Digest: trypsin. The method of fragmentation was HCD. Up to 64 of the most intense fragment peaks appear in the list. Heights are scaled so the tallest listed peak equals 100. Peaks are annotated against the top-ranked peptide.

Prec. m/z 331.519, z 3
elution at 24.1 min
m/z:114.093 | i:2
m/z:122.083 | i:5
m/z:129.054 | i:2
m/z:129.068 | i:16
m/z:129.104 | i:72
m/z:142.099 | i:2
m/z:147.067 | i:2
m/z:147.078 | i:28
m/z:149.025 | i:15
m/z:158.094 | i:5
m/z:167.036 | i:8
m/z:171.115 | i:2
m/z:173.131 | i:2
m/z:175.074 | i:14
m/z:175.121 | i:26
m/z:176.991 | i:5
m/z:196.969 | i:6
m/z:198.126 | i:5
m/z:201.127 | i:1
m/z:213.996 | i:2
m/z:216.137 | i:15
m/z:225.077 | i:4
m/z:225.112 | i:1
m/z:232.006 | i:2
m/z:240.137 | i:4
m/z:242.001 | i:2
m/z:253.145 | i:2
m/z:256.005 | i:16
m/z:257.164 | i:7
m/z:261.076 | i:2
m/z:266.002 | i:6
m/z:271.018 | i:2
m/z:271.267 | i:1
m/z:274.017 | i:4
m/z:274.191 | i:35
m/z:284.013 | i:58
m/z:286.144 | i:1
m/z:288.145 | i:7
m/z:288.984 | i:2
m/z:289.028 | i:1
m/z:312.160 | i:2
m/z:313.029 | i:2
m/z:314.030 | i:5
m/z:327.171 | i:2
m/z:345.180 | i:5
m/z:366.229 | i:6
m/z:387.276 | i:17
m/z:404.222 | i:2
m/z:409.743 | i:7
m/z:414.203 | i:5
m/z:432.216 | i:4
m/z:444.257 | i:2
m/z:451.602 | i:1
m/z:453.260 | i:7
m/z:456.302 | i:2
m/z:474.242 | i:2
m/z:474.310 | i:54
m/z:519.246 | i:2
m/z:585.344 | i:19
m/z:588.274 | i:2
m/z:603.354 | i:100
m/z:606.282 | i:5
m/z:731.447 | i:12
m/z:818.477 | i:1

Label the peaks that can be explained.
175.121 y1+, 274.191 y2+, 387.276 y3+, 474.310 y4+, 603.354 y5+, 731.447 y6+, 366.229 y6++, 818.477 y7+, 409.743 y7++, 453.260 y8++, 175.074 b2+, 519.246 b5+, 606.282 b6+, 158.094 y1-NH3+, 257.164 y2-NH3+, 456.302 y4-H2O+, 585.344 y5-H2O+, 444.257 y8-H2O++, 588.274 b6-H2O+, 147.078 a2+, 173.131 int(SL-CO), 198.126 int(SK-H2O), 201.127 int(SL), 216.137 int(SK), 327.171 int(SKE-H2O), 345.180 int(SKE), 432.216 int(SSKE)

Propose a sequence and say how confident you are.
SSSKESLVR
Confidence: very strong, 99%

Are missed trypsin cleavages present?
The enzyme failed to cut after K4, giving a count of 1.

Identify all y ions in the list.
y1, y2, y3, y4, y5, y6, y7 and y8.